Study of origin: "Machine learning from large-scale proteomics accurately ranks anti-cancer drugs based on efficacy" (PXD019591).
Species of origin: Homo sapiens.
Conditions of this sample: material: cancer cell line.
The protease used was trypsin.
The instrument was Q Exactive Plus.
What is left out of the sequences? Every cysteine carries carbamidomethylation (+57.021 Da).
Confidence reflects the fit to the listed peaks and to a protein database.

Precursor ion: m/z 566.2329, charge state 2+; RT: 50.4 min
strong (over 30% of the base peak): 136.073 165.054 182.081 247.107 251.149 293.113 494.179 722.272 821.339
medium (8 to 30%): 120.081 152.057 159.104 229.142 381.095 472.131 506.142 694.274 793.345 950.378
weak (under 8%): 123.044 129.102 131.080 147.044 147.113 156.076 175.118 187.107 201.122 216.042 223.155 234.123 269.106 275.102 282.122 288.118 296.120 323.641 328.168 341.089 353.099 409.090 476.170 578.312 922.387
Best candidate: LHY(ph)PMVEY, secure
Formula: C50H71N10O16PS | Monoisotopic mass: 1130.4508 Da | Explained intensity: 68% | Protein's organism: Homo sapiens | Neutral mass: 1130.451 Da | Residues whose order the peaks leave open: L1-H2
Ions assigned: Y immonium = 136.073 | y1 = 182.081 | Y(ph) immonium = 216.042 | a2 = 223.155 | b2 = 251.149 | y2-H2O = 293.113 | b4^2 = 296.120 | int. PMV = 328.168 | int. Y(ph)P = 341.089 | int. HY(ph)-CO = 353.099 | int. HY(ph) = 381.095 | int. Y(ph)PM = 472.131 | b3-H2O = 476.170 | b3 = 494.179 | a5 = 694.274 | b5 = 722.272 | a6 = 793.345 | b6 = 821.339 | a7 = 922.387 | b7 = 950.378